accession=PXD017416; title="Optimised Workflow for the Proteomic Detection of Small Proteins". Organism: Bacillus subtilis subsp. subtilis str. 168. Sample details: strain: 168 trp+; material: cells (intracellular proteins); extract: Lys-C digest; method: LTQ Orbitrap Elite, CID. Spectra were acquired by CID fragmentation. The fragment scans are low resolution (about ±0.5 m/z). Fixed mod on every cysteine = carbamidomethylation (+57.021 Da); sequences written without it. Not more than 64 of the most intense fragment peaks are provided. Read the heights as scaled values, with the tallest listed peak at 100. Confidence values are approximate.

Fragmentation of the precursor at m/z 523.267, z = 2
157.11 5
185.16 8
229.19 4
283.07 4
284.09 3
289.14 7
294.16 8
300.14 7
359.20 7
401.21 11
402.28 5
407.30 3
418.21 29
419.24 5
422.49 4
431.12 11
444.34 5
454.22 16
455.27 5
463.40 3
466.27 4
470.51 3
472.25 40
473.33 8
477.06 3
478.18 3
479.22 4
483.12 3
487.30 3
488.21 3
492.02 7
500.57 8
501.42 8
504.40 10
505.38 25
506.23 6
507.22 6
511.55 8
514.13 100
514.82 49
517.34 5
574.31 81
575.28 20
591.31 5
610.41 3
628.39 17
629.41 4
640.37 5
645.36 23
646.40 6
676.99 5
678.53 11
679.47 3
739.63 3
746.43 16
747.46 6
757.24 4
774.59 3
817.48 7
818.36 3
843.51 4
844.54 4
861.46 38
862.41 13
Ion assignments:
185.16  b2
289.14  y2
300.14  b3
401.21  b4
418.21  y3
419.24  y3 M+1
431.12  y8(2+)
454.22  b5-H2O
455.27  b5-H2O M+1
472.25  b5
473.33  b5 M+1
514.13  precursor-H2O(2+)
517.34  y4
574.31  y5
575.28  y5 M+1
610.41  b7-H2O
628.39  b7
629.41  b7 M+1
645.36  y6
646.40  y6 M+1
746.43  y7
747.46  y7 M+1
861.46  y8
862.41  y8 M+1
Best hit: ALDTAGVENR, probability 99%
Modified residues: none | Theoretical neutral mass: 1044.5200 Da | Intensity explained: 65% | Bonds covered: 7 of 9 | Protein match: Small ribosomal subunit protein uS12 (rpsL, P21472) | Location: 114-123 | Organism: Bacillus subtilis | Neutral mass: 1044.519 Da | Peptide ends: one end was not made by the enzyme | Residues whose order the peaks leave open: A1-L2, N9-R10